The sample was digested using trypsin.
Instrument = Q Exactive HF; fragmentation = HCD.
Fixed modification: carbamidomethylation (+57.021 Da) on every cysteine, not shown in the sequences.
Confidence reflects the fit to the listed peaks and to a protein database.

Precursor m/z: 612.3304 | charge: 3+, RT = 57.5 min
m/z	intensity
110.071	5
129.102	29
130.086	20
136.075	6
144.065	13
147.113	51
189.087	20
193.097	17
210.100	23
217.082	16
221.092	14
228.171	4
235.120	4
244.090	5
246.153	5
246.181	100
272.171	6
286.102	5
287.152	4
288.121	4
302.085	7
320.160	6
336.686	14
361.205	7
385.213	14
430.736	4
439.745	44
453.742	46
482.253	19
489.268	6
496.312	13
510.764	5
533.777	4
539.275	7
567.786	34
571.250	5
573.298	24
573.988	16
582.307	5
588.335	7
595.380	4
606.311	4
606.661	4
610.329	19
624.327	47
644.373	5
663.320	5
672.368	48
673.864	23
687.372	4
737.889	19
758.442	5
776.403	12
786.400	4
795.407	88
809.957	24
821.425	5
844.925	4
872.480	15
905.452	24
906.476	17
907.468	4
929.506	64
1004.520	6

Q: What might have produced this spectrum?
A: DTSLRVPHGGGGIVQDVK (firm, 99%)

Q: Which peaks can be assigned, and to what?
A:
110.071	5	imm H
129.102	29	y1-18
130.086	20	y1-17
136.075	6	?
144.065	13	?
147.113	51	y1
189.087	20	a2
193.097	17	?
210.100	23	?
217.082	16	b2
221.092	14	?
228.171	4	y2-18
235.120	4	int PH
244.090	5	int QD
246.153	5	?
246.181	100	y2
272.171	6	?
286.102	5	b3-18
287.152	4	b5^2
288.121	4	?
302.085	7	?
320.160	6	?
336.686	14	b6^2
361.205	7	y3
385.213	14	b7^2
430.736	4	?
439.745	44	?
453.742	46	b8^2
482.253	19	b9^2
489.268	6	y4
496.312	13	?
510.764	5	b10^2
533.777	4	y11^2
539.275	7	b11^2
567.786	34	b12^2
571.250	5	?
573.298	24	b5
573.988	16	y17^3
582.307	5	y12^2
588.335	7	y5
595.380	4	?
606.311	4	?
606.661	4	p-17^3
610.329	19	?
624.327	47	b13^2
644.373	5	a6
663.320	5	?
672.368	48	b6
673.864	23	b14^2
687.372	4	?
737.889	19	b15^2
758.442	5	y7
776.403	12	?
786.400	4	b16-18^2
795.407	88	b16^2
809.957	24	y16^2
821.425	5	?
844.925	4	?
872.480	15	y9
905.452	24	?
906.476	17	b8
907.468	4	?
929.506	64	y10
1004.520	6	?
Another precursor seems to contribute: GYVEINNYPR (2+), giving b2 = 221.092, y2 = 272.171, b3 = 320.160, y5 = 663.320, y6 = 776.403, y7 = 905.452, y8 = 1004.520